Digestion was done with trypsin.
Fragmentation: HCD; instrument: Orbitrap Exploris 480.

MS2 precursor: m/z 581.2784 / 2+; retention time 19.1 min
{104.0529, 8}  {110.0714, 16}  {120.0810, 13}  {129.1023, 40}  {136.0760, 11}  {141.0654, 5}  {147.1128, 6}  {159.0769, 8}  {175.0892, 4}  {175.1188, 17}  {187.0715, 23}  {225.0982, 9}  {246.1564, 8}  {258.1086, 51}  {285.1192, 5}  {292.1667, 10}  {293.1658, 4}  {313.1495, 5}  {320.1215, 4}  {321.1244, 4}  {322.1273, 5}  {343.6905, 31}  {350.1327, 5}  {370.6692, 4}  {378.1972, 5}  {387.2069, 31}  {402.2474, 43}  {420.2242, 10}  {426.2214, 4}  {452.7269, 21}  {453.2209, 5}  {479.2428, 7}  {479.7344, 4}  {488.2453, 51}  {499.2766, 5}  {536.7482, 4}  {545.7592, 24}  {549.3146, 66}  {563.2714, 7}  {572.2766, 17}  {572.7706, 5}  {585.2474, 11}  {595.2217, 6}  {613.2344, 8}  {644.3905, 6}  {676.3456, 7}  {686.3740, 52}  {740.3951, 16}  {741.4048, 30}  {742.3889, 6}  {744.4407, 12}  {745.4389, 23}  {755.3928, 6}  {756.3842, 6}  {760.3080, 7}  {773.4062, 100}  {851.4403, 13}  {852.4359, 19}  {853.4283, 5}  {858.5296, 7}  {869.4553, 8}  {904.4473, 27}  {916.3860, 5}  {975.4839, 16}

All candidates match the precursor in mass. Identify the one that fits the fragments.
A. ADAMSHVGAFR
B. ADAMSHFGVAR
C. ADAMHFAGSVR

Answer: B (ADAMSHFGVAR).

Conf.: firm
Annotated peaks: 104.0529 -> M immonium, 110.0714 -> H immonium, 120.0810 -> F immonium, 159.0769 -> a2, 175.1188 -> y1, 187.0715 -> b2, 225.0982 -> int. SH, 246.1564 -> y2, 258.1086 -> b3, 343.6905 -> y6(2+), 378.1972 -> y7-H2O(2+), 387.2069 -> y7(2+), 402.2474 -> y4, 452.7269 -> y8(2+), 479.2428 -> y9-H2O(2+), 479.7344 -> y9-NH3(2+), 488.2453 -> y9(2+), 536.7482 -> y10-H2O(2+), 545.7592 -> y10(2+), 549.3146 -> y5, 572.2766 -> precursor-H2O(2+), 585.2474 -> a6, 613.2344 -> b6, 686.3740 -> y6, 755.3928 -> y7-H2O, 756.3842 -> y7-NH3, 760.3080 -> b7, 773.4062 -> y7, 904.4473 -> y8, 975.4839 -> y9